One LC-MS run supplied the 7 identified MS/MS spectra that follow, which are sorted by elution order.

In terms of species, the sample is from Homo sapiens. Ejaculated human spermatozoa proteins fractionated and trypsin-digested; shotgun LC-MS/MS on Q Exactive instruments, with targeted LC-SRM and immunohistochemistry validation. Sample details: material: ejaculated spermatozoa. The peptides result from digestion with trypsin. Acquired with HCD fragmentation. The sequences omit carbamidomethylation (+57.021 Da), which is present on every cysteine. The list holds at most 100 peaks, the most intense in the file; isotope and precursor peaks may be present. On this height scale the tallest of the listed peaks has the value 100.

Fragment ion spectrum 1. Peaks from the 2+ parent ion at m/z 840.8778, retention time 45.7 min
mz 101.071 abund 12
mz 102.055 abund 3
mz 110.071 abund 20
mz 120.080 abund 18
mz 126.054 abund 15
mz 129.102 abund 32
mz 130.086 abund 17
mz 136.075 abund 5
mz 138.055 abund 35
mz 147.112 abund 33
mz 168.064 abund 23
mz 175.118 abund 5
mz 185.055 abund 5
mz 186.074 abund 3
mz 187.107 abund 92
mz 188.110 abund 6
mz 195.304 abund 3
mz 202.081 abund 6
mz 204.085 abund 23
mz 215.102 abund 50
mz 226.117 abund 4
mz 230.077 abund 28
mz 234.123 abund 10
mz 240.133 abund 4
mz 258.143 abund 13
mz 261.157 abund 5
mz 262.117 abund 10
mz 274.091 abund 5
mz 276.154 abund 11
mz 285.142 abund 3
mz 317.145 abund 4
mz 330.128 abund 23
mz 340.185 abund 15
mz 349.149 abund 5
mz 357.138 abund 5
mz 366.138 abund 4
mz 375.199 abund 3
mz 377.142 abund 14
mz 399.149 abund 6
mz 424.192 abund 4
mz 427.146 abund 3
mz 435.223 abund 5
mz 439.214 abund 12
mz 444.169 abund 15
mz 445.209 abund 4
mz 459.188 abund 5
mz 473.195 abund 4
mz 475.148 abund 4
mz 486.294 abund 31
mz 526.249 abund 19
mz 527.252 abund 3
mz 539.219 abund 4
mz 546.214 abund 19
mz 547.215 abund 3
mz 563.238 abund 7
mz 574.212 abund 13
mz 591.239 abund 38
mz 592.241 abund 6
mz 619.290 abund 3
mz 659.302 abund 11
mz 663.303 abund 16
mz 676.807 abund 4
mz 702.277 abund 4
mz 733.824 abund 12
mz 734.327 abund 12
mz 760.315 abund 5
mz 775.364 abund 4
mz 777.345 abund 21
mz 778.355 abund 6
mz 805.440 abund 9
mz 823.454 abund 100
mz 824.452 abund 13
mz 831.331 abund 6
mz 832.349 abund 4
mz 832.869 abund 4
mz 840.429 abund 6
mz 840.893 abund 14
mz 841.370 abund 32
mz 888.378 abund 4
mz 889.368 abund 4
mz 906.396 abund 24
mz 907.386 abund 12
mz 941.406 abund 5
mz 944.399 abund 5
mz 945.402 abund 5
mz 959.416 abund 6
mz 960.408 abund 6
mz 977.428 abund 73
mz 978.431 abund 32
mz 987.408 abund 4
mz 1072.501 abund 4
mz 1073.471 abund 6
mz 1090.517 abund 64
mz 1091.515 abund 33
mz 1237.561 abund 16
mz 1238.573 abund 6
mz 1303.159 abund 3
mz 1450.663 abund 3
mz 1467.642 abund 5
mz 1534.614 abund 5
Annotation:
y1: 147.112
y2: 276.154
y3: 439.214
y4: 526.249
y5: 663.303
y6: 777.345
y7: 906.396
y8: 977.428
y9: 1090.517
y10: 1237.561
y10++: 619.290
y12++: 733.824
b2: 215.102
b3: 330.128
b4: 444.169
b5: 591.239
b7: 775.364
b13: 1534.614
y1-H2O: 129.102
y1-NH3: 130.086
y2-H2O: 258.143
y6-NH3: 760.315
y7-H2O: 888.378
y7-NH3: 889.368
y8-H2O: 959.416
y9-H2O: 1072.501
y9-NH3: 1073.471
b4-NH3: 427.146
b5-NH3: 574.212
a2: 187.107
precursor-NH3++: 832.349
internal-DN-CO: 202.081
internal-DN: 230.077
internal-NF-CO: 234.123
internal-FL: 261.157
internal-NF: 262.117
internal-NFL: 375.199
internal-DNF: 377.142
imm(E): 102.055
imm(H): 110.071
imm(F): 120.080
imm(Y): 136.075
a2 isotope: 188.110
y4 isotope: 527.252
b5 isotope: 592.241
y12++ isotope: 734.327
y6 isotope: 778.355
y8 isotope: 978.431
y9 isotope: 1091.515
y10 isotope: 1238.573
First choice: DVDNFLAENHSYEK (very strong)
PTMs: none
Backbone bonds with an ion: 12 of 13
Protein: Dynein axonemal heavy chain 7 (DNAH7, Q8WXX0)
Taxon: Homo sapiens
Residues whose order the peaks leave open: D1-V2

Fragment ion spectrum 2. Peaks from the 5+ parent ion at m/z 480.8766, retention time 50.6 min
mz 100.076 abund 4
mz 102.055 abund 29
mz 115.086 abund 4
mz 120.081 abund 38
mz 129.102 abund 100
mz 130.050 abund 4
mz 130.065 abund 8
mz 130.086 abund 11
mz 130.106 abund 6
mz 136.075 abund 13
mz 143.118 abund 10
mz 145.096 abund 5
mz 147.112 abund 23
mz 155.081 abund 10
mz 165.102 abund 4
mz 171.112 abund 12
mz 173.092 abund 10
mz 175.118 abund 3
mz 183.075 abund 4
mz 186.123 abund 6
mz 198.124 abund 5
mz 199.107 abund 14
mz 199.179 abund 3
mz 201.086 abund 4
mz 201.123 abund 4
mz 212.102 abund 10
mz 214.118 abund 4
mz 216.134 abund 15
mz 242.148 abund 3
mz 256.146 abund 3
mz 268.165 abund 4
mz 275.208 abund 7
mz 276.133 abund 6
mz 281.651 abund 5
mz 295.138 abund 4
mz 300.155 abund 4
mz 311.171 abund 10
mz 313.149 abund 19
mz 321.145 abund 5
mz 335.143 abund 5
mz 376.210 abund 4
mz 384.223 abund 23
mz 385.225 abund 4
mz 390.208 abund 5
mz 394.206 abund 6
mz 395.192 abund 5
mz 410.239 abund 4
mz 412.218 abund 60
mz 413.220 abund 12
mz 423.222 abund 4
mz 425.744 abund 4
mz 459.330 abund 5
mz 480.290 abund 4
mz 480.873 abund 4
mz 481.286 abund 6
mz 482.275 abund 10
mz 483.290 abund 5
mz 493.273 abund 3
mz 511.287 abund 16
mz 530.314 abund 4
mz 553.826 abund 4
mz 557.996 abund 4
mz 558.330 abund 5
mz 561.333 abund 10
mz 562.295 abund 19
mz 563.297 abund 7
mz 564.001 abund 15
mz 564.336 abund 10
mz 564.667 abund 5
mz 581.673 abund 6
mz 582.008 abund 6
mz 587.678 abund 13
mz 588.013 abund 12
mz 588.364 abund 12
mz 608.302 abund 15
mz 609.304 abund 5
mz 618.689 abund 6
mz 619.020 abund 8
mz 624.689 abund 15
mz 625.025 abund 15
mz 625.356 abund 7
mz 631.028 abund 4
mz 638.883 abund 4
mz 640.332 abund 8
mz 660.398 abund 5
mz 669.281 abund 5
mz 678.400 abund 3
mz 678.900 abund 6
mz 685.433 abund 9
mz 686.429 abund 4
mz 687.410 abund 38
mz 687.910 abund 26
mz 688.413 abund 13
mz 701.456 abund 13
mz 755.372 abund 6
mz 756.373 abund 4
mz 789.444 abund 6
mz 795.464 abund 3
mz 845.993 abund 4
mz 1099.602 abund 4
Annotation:
y1: 147.112
y2: 275.208
y4: 459.330
y5: 588.364
y6: 701.456
y9++: 553.826
y11++: 638.883
y12++: 687.410
y14+++: 530.314
y15+++: 564.001
y16+++: 587.678
b2: 199.107
b3: 313.149
b4: 412.218
b5: 511.287
b6: 640.332
y1-H2O: 129.102
y1-NH3: 130.086
y12-H2O++: 678.400
y12-NH3++: 678.900
b3-H2O: 295.138
b4-H2O: 394.206
b4-NH3: 395.192
b5-H2O: 493.273
a2: 171.112
a4: 384.223
a5: 483.290
precursor^5: 480.873
internal-PGL: 268.165
internal-VEA: 300.155
internal-PNV: 311.171
internal-PNVV: 410.239
imm(E): 102.055
imm(Y): 136.075
a4 isotope: 385.225
b4 isotope: 413.220
y15+++ isotope: 564.336
y15+++ 2nd isotope: 564.667
y16+++ isotope: 588.013
y12++ isotope: 687.910
y12++ 2nd isotope: 688.413
First choice: TPNVVEATSKPGLYNKLEALKK (very strong)
PTMs: none
Backbone bonds with an ion: 15 of 21
Protein: Dynein axonemal heavy chain 17 (DNAH17, Q9UFH2)
Taxon: Homo sapiens
Residues whose order the peaks leave open: T1-P2, S9-K10, G12-L13, Y14-K16, A19-L20

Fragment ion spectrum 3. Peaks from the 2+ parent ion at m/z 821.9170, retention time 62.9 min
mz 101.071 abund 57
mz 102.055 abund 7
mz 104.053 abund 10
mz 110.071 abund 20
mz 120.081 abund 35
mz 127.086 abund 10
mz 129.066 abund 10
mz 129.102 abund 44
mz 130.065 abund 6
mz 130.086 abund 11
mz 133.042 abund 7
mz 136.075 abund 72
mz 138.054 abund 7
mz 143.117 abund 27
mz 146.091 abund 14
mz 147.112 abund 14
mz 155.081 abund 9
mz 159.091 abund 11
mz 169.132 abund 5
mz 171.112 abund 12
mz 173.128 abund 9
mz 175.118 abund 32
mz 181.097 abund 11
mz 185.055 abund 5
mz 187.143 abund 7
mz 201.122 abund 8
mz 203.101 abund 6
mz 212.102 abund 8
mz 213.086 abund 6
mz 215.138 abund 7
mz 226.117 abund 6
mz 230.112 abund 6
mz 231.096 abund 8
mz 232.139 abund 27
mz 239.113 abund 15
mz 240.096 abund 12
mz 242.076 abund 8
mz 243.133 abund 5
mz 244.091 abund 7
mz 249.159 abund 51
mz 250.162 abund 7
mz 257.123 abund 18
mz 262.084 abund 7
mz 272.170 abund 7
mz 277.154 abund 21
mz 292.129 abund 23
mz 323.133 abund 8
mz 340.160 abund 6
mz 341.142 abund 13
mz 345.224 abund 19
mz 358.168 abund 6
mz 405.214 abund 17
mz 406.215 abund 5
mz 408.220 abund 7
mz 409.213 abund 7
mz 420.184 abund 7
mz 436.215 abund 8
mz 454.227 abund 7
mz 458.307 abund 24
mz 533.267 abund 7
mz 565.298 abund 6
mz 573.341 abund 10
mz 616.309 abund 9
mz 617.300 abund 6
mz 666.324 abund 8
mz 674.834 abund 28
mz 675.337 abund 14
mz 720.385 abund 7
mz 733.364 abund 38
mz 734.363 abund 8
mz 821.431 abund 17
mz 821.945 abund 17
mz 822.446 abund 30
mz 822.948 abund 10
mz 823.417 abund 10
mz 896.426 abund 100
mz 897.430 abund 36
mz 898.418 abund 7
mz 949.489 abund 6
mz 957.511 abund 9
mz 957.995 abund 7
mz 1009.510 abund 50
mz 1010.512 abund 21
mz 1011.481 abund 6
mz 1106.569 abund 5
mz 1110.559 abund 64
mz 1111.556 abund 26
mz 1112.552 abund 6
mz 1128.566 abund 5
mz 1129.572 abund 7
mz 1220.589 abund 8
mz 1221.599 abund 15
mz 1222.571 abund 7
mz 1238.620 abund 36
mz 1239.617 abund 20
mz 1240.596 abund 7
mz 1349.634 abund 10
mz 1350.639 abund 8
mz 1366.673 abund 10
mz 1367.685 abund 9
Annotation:
y1: 175.118
y2: 232.139
y3: 345.224
y4: 458.307
y6: 733.364
y7: 896.426
y8: 1009.510
y9: 1110.559
y10: 1238.620
y11: 1366.673
b2: 277.154
b3: 405.214
b4: 533.267
y10-NH3: 1221.599
y11-H2O++: 674.834
b5-H2O: 616.309
a2: 249.159
internal-LG-CO: 143.117
internal-LG: 171.112
internal-TI-CO: 187.143
internal-QT-H2O: 212.102
internal-TI: 215.138
internal-QT: 230.112
internal-QQ: 257.123
internal-YQ: 292.129
internal-YQQ: 420.184
imm(Q): 101.071
imm(C(cam)): 133.042
imm(Y): 136.075
a2 isotope: 250.162
b3 isotope: 406.215
y11-H2O++ isotope: 675.337
y6 isotope: 734.363
y7 isotope: 897.430
y8 isotope: 1010.512
y9 isotope: 1111.556
y9 2nd isotope: 1112.552
y10 isotope: 1239.617
y11 isotope: 1367.685
First choice: LYQQTIYCDILGR (very strong)
PTMs: only the fixed ones
Backbone bonds with an ion: 10 of 12
Protein: Hydrocephalus-inducing protein homolog (HYDIN, Q4G0P3)
Taxon: Homo sapiens
Residues whose order the peaks leave open: L1-Y2, C8-D9

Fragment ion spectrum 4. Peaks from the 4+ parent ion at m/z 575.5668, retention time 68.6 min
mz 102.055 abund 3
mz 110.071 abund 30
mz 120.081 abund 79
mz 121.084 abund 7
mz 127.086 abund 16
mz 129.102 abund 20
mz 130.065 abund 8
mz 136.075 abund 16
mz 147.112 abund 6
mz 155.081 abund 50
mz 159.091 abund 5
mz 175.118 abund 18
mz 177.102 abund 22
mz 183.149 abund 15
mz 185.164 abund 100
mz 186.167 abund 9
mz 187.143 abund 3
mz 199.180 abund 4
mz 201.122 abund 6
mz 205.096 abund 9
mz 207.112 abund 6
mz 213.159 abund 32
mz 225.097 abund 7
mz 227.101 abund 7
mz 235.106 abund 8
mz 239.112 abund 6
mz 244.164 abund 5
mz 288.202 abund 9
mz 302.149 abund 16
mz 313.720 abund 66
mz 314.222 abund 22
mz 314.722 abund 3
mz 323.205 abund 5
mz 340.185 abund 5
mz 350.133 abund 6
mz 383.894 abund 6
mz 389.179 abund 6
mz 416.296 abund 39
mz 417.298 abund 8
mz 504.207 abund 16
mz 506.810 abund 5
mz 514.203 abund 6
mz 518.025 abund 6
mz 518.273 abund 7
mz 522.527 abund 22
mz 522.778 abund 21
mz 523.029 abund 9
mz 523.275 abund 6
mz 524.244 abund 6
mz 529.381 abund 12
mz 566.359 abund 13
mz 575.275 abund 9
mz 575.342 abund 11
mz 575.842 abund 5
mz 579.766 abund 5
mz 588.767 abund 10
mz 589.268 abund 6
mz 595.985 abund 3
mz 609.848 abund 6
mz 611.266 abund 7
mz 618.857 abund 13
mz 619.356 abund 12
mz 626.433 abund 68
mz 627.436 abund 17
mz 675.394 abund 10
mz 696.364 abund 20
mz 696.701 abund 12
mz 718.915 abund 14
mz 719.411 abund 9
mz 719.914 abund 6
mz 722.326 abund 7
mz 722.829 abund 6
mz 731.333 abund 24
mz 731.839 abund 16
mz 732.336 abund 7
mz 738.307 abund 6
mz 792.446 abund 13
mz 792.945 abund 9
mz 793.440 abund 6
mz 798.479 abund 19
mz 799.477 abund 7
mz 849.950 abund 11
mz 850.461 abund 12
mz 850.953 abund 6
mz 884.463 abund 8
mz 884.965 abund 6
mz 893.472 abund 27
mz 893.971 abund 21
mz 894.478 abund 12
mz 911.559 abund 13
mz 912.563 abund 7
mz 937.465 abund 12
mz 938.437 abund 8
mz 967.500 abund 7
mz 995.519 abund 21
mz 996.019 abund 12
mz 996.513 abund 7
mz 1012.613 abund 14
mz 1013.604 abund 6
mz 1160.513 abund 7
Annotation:
y1: 175.118
y2: 288.202
y3: 416.296
y4: 529.381
y5: 626.433
y5++: 313.720
y7: 798.479
y8: 911.559
y9: 1012.613
y9++: 506.810
y10+++: 383.894
y11++: 618.857
y12++: 675.394
y13++: 718.915
y14++: 792.446
y15++: 849.950
y16++: 893.472
y16+++: 595.985
y18++: 995.519
y19+++: 696.364
y19++++: 522.527
b2: 213.159
y11-H2O++: 609.848
y16-H2O++: 884.463
a2: 185.164
internal-PG-CO: 127.086
internal-PG: 155.081
internal-GF-CO: 177.102
internal-SL: 201.122
internal-GF: 205.096
internal-FS-CO: 207.112
internal-SH: 225.097
internal-FS: 235.106
internal-HT: 239.112
internal-PGF: 302.149
internal-FSD: 350.133
internal-PGFS: 389.179
internal-PGFSD: 504.207
imm(H): 110.071
imm(F): 120.081
imm(F) isotope: 121.084
a2 isotope: 186.167
y5++ isotope: 314.222
y5++ 2nd isotope: 314.722
y3 isotope: 417.298
y19++++ isotope: 522.778
y19++++ 2nd isotope: 523.029
y11++ isotope: 619.356
y5 isotope: 627.436
y19+++ isotope: 696.701
y13++ isotope: 719.411
y13++ 2nd isotope: 719.914
y14++ isotope: 792.945
y14++ 2nd isotope: 793.440
y7 isotope: 799.477
y16-H2O++ isotope: 884.965
y16++ isotope: 893.971
y16++ 2nd isotope: 894.478
y8 isotope: 912.563
y18++ isotope: 996.019
y18++ 2nd isotope: 996.513
First choice: VIPGFSDFSLSHTLGDPIKIR (very strong)
PTMs: none
Backbone bonds with an ion: 17 of 20
Protein: Dynein axonemal heavy chain 3 (DNAH3, Q8TD57)
Taxon: Homo sapiens
Residues whose order the peaks leave open: V1-I2, G4-F5, G15-D16

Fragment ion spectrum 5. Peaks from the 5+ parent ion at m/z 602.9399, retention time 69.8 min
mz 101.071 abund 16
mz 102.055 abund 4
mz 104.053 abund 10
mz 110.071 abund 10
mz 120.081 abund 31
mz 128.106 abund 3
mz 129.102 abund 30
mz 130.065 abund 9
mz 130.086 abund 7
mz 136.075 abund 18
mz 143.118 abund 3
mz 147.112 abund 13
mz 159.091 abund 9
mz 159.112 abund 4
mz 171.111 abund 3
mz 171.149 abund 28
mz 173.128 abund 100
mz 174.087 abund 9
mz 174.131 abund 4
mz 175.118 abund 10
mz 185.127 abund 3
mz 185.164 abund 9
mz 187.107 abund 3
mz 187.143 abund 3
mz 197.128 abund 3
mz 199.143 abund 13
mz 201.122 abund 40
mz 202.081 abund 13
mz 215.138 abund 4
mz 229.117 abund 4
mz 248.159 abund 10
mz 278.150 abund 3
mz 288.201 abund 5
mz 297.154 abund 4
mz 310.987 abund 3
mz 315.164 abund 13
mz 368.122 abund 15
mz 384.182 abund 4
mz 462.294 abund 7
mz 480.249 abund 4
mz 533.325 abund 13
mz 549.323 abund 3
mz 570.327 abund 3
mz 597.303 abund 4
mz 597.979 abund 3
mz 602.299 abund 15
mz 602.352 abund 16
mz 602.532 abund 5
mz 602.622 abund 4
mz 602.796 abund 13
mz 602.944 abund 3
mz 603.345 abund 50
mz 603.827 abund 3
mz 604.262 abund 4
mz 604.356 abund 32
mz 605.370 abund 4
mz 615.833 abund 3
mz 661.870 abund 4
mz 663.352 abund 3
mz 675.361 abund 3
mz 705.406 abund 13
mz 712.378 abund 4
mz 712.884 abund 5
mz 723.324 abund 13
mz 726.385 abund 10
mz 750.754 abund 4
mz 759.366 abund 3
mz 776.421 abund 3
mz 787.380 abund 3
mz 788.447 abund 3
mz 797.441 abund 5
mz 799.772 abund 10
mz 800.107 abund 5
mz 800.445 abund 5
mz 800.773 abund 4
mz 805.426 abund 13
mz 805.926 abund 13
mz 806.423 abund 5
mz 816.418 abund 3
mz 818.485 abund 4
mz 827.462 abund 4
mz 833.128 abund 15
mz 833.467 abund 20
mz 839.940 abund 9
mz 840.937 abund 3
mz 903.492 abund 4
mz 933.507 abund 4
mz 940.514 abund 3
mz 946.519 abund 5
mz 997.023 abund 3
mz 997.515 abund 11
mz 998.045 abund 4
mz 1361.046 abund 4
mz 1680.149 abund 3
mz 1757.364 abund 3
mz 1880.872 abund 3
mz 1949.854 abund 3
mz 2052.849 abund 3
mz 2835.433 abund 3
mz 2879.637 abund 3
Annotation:
y1: 147.112
y2: 248.159
y4: 462.294
y5: 533.325
y7: 705.406
y8: 818.485
y21+++: 799.772
b2: 201.122
b3: 315.164
y1-H2O: 129.102
y1-NH3: 130.086
b3-H2O: 297.154
b4-H2O: 384.182
a2: 173.128
imm(Q): 101.071
imm(E): 102.055
imm(H): 110.071
imm(F): 120.081
a2 isotope: 174.131
y21+++ isotope: 800.107
y21+++ 2nd isotope: 800.445
y21+++ 3rd isotope: 800.773
First choice: TVNSIVEFFRPPKEVHLAQLTAATLTK (strong)
PTMs: none
Backbone bonds with an ion: 9 of 26
Protein: Intermembrane lipid transfer protein VPS13A (VPS13A, Q96RL7)
Taxon: Homo sapiens
Residues whose order the peaks leave open: T1-V2, S4-V6, E7-Q19, T21-A22, T24-L25

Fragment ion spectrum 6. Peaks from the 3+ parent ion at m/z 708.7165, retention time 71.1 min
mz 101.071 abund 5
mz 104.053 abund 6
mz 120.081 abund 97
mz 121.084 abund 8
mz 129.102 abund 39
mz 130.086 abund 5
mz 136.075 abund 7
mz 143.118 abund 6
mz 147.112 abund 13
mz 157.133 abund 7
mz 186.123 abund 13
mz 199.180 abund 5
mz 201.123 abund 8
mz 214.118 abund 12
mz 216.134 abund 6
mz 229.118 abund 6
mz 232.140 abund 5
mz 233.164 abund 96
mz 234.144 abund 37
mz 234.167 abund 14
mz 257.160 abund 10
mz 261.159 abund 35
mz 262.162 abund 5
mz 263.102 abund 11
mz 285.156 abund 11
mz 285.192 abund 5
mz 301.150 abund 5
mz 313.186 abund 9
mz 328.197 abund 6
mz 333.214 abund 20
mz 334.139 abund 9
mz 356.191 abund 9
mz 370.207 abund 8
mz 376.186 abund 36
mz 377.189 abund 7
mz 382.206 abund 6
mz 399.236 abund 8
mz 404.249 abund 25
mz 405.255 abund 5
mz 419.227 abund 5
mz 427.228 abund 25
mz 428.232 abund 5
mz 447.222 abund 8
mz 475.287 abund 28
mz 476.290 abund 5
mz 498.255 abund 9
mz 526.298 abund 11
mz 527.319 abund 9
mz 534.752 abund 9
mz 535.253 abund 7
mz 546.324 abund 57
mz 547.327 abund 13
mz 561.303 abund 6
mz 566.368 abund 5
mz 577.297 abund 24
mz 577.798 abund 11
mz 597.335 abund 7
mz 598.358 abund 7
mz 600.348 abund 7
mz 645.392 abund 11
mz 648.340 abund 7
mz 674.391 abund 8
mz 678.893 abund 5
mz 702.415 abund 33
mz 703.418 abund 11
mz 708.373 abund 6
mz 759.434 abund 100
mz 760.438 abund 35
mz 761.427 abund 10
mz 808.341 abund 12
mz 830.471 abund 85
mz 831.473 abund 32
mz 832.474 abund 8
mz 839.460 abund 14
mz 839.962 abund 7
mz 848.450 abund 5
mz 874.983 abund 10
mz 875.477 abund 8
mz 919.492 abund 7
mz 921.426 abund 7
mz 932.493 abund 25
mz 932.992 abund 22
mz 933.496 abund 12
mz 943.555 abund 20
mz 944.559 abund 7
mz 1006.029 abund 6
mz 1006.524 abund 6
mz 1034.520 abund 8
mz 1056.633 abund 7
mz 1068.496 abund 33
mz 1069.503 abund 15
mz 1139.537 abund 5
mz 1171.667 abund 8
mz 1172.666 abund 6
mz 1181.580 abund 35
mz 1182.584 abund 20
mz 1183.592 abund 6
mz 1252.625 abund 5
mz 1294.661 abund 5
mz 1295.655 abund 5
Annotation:
y1: 147.112
y2: 234.144
y3: 333.214
y4: 404.249
y5: 475.287
y6: 546.324
y7: 645.392
y8: 702.415
y9: 759.434
y10: 830.471
y11: 943.555
y12: 1056.633
y13: 1171.667
y15++: 678.893
y18++: 839.460
y19++: 874.983
y20++: 932.493
y21++: 1006.029
b2: 261.159
b3: 376.186
b4: 447.222
b10: 1068.496
b10++: 534.752
b11: 1181.580
b12: 1294.661
y1-H2O: 129.102
y1-NH3: 130.086
y2-H2O: 216.134
a2: 233.164
a4: 419.227
internal-GK: 186.123
internal-DL-CO: 201.123
internal-GGV: 214.118
internal-DL: 229.118
internal-FD: 263.102
internal-AGGV: 285.156
internal-GKD: 301.150
internal-VAAA: 313.186
internal-FDA: 334.139
imm(F): 120.081
imm(F) isotope: 121.084
a2 isotope: 234.167
b2 isotope: 262.162
b3 isotope: 377.189
y4 isotope: 405.255
y5 isotope: 476.290
b10++ isotope: 535.253
y6 isotope: 547.327
y8 isotope: 703.418
y9 isotope: 760.438
y10 isotope: 831.473
y10 2nd isotope: 832.474
y18++ isotope: 839.962
y19++ isotope: 875.477
y20++ isotope: 932.992
y20++ 2nd isotope: 933.496
y11 isotope: 944.559
y21++ isotope: 1006.524
b10 isotope: 1069.503
y13 isotope: 1172.666
b11 isotope: 1182.584
b11 2nd isotope: 1183.592
b12 isotope: 1295.655
First choice: LFDASSFGKDLLAGGVAAAVSK (very strong)
PTMs: none
Backbone bonds with an ion: 18 of 21
Protein: ADP/ATP translocase 4 (SLC25A31, Q9H0C2)
Taxon: Homo sapiens
Residues whose order the peaks leave open: S5-F7, G8-K9

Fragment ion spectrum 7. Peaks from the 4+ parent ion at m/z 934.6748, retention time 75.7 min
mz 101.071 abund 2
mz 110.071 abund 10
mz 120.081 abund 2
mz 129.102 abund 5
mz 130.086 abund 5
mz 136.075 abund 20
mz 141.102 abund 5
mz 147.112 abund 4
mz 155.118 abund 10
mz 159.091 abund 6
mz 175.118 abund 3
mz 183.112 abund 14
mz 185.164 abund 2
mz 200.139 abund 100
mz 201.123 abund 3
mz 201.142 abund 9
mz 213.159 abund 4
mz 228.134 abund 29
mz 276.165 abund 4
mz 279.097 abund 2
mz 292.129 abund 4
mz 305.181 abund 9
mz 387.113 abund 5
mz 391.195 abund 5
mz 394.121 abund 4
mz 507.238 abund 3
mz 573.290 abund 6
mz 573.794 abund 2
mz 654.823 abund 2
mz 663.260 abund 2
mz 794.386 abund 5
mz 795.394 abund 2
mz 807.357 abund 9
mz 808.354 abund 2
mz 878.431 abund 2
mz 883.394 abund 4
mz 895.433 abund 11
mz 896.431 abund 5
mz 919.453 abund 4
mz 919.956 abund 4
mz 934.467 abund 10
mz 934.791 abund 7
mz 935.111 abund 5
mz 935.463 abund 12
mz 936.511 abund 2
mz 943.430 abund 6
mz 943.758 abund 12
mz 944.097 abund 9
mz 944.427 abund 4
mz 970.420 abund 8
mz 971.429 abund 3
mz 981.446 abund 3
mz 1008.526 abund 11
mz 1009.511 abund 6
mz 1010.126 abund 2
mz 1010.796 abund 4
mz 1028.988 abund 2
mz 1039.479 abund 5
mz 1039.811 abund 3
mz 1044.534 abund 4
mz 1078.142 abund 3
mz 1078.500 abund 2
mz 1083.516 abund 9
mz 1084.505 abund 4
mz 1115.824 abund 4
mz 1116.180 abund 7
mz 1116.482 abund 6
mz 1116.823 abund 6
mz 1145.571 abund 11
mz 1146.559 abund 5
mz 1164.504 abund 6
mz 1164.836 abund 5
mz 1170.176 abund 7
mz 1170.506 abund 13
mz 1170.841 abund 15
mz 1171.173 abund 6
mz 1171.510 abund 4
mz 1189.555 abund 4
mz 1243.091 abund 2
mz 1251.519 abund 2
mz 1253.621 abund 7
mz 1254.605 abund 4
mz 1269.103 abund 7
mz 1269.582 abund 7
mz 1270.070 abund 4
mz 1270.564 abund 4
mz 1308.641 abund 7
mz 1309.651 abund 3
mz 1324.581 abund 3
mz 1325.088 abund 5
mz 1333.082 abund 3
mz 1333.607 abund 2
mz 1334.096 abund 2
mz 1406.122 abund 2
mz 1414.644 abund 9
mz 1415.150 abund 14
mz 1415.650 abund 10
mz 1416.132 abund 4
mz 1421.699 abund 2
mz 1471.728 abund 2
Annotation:
y1: 147.112
y3: 305.181
y5: 507.238
y8: 794.386
y9: 895.433
y10: 1008.526
y11: 1145.571
y11++: 573.290
y12: 1308.641
y12++: 654.823
y13: 1421.699
y17++: 919.453
y19++: 1044.534
y22++: 1269.103
y24++: 1414.644
y24+++: 943.430
y26+++: 1010.126
y29+++: 1115.824
y30+++: 1170.176
b2: 228.134
b3: 391.195
b24+++: 981.446
y1-H2O: 129.102
y1-NH3: 130.086
y23-NH3++: 1324.581
y24-NH3++: 1406.122
a2: 200.139
internal-SI-H2O: 183.112
internal-VL-CO: 185.164
internal-SI: 201.123
internal-VL: 213.159
internal-YD: 279.097
internal-YQ: 292.129
internal-YDD: 394.121
imm(Q): 101.071
imm(H): 110.071
imm(Y): 136.075
a2 isotope: 201.142
y11++ isotope: 573.794
y8 isotope: 795.394
y9 isotope: 896.431
y17++ isotope: 919.956
y24+++ isotope: 943.758
y24+++ 2nd isotope: 944.097
y24+++ 3rd isotope: 944.427
y30+++ isotope: 1170.506
y30+++ 2nd isotope: 1170.841
y30+++ 3rd isotope: 1171.173
y12 isotope: 1309.651
y23-NH3++ isotope: 1325.088
y24++ isotope: 1415.150
y24++ 2nd isotope: 1415.650
First choice: NIYDDSSIYQCCEHLTESVLYHLTSSISDGTK (very strong)
PTMs: only the fixed ones
Backbone bonds with an ion: 16 of 31
Protein: Fibrous sheath-interacting protein 2 (FSIP2, Q5CZC0)
Taxon: Homo sapiens
Residues whose order the peaks leave open: N1-I2, D4-S6, S7-I8, Y9-Q10, C11-E13, H14-L15, T16-V19, S25-I27, S28-D29, G30-T31